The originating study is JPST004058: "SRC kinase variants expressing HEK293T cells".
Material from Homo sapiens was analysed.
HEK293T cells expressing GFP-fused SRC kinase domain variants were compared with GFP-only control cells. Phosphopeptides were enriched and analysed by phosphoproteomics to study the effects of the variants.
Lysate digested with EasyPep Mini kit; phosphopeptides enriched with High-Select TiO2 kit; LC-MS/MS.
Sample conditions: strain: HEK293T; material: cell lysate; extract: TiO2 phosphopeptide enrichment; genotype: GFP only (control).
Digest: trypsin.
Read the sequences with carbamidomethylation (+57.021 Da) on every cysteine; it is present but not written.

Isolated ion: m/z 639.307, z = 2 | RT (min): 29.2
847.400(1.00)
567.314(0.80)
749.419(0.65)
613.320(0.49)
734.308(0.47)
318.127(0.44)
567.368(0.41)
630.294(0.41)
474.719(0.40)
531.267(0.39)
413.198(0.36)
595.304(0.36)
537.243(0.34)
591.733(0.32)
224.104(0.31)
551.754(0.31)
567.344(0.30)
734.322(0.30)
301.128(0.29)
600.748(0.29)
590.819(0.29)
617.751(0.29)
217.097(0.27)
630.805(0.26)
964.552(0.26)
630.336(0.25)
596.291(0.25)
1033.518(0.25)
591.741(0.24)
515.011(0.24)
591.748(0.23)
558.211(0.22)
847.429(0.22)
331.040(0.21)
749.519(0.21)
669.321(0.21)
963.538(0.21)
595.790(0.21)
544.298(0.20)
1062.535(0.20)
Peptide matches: {"SETILS(ph)PPPEK": "99%"}
PTMs: phosphorylation on S6
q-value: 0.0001
Source protein: Core histone macro-H2A.2 (MACROH2A2, Q9P0M6)
Measured neutral mass: 1276.599 Da
Marked peaks:
mz,ion
847.400,y7
567.314,y5
749.419,y7-H3PO4
613.320,b6-H3PO4
734.308,y6
318.127,b3
630.294,p-H2O²⁺
531.267,y9²⁺
596.291,y10²⁺ iso1
1033.518,b10-H3PO4
595.790,y10²⁺
544.298,b5